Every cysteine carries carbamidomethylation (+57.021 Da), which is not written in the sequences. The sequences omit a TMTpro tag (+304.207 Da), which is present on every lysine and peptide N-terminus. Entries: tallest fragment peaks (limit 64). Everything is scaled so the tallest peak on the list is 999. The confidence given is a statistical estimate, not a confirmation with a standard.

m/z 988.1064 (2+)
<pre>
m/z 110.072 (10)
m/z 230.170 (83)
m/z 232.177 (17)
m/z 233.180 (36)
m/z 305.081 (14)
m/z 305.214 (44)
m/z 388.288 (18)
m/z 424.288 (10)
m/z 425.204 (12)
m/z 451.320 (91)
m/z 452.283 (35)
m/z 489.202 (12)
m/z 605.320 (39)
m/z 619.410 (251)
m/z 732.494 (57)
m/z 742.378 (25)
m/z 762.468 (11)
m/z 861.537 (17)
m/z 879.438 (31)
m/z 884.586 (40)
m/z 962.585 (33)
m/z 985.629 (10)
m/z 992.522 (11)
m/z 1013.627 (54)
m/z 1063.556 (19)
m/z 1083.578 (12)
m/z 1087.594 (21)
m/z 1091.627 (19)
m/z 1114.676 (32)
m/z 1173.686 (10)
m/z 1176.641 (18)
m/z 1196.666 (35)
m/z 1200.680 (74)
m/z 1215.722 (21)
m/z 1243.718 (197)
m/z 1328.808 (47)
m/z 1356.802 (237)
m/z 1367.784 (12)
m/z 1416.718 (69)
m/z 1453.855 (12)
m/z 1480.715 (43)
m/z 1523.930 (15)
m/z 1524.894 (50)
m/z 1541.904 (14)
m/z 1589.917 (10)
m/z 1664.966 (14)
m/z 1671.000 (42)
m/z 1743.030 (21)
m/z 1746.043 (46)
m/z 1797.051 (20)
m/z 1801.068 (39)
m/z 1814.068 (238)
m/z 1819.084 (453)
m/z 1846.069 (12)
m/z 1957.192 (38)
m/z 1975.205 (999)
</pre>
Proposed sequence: FKETELPAK
Probability correct: 50%
Alternatives: FKETEIPAK (confidence 50%)
Identified fragments (best match):
<pre>
m/z 110.072 (10) "n/a"
m/z 230.170 (83) "n/a"
m/z 232.177 (17) "n/a"
m/z 233.180 (36) "n/a"
m/z 305.081 (14) "n/a"
m/z 305.214 (44) "whole tag"
m/z 388.288 (18) "n/a"
m/z 424.288 (10) "a1"
m/z 425.204 (12) "n/a"
m/z 451.320 (91) "y1"
m/z 452.283 (35) "b1"
m/z 489.202 (12) "n/a"
m/z 605.320 (39) "n/a"
m/z 619.410 (251) "y3"
m/z 732.494 (57) "y4"
m/z 742.378 (25) "n/a"
m/z 762.468 (11) "y8++"
m/z 861.537 (17) "y5"
m/z 879.438 (31) "n/a"
m/z 884.586 (40) "b2"
m/z 962.585 (33) "y6"
m/z 985.629 (10) "a3"
m/z 992.522 (11) "n/a"
m/z 1013.627 (54) "b3"
m/z 1063.556 (19) "n/a"
m/z 1083.578 (12) "n/a"
m/z 1087.594 (21) "n/a"
m/z 1091.627 (19) "y7"
m/z 1114.676 (32) "b4"
m/z 1173.686 (10) "n/a"
m/z 1176.641 (18) "n/a"
m/z 1196.666 (35) "n/a"
m/z 1200.680 (74) "n/a"
m/z 1215.722 (21) "a5"
m/z 1243.718 (197) "b5"
m/z 1328.808 (47) "a6"
m/z 1356.802 (237) "b6"
m/z 1367.784 (12) "n/a"
m/z 1416.718 (69) "n/a"
m/z 1453.855 (12) "b7"
m/z 1480.715 (43) "n/a"
m/z 1523.930 (15) "y8"
m/z 1524.894 (50) "b8"
m/z 1541.904 (14) "n/a"
m/z 1589.917 (10) "n/a"
m/z 1664.966 (14) "n/a"
m/z 1671.000 (42) "n/a"
m/z 1743.030 (21) "n/a"
m/z 1746.043 (46) "n/a"
m/z 1797.051 (20) "n/a"
m/z 1801.068 (39) "n/a"
m/z 1814.068 (238) "n/a"
m/z 1819.084 (453) "n/a"
m/z 1846.069 (12) "n/a"
m/z 1957.192 (38) "n/a"
m/z 1975.205 (999) "precursor"
</pre>

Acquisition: The analysed material came from Python bivittatus. Recorded for this sample: material: heart ventricle tissue; mixed: pooled feeding timepoints (TMT multiplex). The protein sample was treated with trypsin for digestion. Instrument = Q Exactive HF-X. Note that fragments of known charge are reported as if singly charged.